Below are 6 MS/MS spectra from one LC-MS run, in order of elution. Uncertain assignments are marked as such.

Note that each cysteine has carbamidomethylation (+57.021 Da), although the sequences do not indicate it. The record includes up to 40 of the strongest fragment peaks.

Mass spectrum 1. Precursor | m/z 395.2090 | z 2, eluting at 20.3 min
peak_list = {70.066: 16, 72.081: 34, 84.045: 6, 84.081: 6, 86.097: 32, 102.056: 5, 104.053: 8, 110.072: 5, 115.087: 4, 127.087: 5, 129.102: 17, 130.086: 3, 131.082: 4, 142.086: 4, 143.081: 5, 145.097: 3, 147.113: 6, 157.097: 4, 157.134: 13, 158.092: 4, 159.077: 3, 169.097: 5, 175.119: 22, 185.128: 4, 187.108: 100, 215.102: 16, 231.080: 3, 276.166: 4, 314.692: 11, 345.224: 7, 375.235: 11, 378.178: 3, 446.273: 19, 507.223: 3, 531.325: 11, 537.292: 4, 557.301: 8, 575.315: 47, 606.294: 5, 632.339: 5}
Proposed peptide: DVETAVR
Confidence in the match: 60%
Alternatives: DVEALSR (15%); none of these (25%)
The evidence is split between these peptides.
Measured neutral mass: 788.403 Da
Ions assigned, taking the likeliest candidate: y1 175.119 | y3 345.224 | y4 446.273 | y5 575.315 | b2 215.102 | y1-NH3 158.092 | y5-H2O 557.301 | a2 187.108 | imm. V 72.081 | imm. E-H2O 84.045 | imm. E 102.056

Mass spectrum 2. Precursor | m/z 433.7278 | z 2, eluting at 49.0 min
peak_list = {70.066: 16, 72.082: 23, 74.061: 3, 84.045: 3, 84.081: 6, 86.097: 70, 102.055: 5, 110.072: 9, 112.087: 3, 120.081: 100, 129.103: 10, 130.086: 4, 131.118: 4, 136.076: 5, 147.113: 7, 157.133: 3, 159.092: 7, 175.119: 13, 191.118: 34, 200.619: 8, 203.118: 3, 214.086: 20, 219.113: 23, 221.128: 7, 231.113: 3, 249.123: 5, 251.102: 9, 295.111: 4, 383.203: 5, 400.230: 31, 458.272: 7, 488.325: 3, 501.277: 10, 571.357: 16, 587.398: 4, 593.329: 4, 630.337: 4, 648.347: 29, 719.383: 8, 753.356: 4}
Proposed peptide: FAFTPGAR
Confidence in the match: 90%
Elemental formula: C41H59N11O10; Share of listed intensity explained: 57%; Cleavages seen: 5 of 7; Measured neutral mass: 865.441 Da
Ions assigned: y1 175.119 | y4 400.230 | y4 2+ 200.619 | y5 501.277 | y6 648.347 | y7 719.383 | b2 219.113 | y4-NH3 383.203 | y6-H2O 630.337 | a2 191.118 | internal FT-CO 221.128 | internal FT-H2O 231.113 | internal FT 249.123 | imm. P 70.066 | imm. T 74.061 | imm. R-NH3 112.087 | imm. F 120.081

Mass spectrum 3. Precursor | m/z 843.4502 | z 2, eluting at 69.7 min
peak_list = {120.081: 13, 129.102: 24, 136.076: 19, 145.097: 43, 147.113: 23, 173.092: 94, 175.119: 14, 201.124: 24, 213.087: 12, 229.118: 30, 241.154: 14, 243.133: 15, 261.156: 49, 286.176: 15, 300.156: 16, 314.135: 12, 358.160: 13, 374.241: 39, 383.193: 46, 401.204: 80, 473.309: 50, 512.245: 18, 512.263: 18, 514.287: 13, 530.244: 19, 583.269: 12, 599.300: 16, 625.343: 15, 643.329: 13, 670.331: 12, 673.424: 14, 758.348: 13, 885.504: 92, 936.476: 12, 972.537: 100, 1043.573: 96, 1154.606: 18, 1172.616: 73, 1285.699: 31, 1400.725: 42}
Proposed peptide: none found
Measured neutral mass: 1684.886 Da

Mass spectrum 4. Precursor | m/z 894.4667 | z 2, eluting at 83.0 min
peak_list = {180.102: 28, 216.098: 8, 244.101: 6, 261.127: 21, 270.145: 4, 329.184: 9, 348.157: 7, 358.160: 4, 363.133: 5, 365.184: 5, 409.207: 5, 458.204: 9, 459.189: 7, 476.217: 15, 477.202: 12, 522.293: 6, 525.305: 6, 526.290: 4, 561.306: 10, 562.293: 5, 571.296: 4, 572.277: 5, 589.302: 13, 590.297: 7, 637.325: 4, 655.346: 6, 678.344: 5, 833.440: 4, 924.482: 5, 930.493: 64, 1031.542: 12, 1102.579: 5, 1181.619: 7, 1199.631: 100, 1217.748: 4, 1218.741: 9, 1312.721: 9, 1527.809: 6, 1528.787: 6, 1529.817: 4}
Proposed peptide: no confident match
Measured neutral mass: 1786.919 Da

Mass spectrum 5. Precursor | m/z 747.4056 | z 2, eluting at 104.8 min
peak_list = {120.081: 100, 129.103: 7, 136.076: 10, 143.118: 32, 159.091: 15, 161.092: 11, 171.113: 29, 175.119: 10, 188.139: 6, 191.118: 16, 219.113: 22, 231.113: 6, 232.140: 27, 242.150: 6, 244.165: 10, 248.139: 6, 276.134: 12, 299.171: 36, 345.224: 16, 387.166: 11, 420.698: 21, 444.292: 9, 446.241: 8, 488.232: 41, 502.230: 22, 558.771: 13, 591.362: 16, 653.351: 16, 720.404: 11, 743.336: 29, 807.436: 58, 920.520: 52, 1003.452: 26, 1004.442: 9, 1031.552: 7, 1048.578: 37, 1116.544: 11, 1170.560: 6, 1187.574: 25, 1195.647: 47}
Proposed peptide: no peptide assigned
Measured neutral mass: 1492.797 Da

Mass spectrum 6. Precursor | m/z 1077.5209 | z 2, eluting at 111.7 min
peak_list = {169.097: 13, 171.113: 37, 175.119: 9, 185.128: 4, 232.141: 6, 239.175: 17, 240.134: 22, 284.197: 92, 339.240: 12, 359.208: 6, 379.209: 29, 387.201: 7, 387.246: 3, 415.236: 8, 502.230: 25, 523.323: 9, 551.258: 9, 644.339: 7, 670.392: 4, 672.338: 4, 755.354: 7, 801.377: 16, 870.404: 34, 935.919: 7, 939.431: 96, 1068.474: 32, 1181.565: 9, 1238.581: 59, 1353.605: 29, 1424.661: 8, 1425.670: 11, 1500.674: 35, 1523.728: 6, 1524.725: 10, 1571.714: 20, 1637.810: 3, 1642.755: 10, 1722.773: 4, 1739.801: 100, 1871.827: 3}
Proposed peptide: none found
Measured neutral mass: 2153.027 Da

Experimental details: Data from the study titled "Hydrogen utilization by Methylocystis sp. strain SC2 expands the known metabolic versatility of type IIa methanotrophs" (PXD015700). Origin (species): Methylocystis hydrogenophila. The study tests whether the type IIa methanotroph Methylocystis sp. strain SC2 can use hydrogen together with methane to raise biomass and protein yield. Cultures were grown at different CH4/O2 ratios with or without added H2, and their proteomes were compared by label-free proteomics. Recorded for this sample: strain: SC2; material: cells. The protease used was trypsin. Note that the instrument was Q Exactive.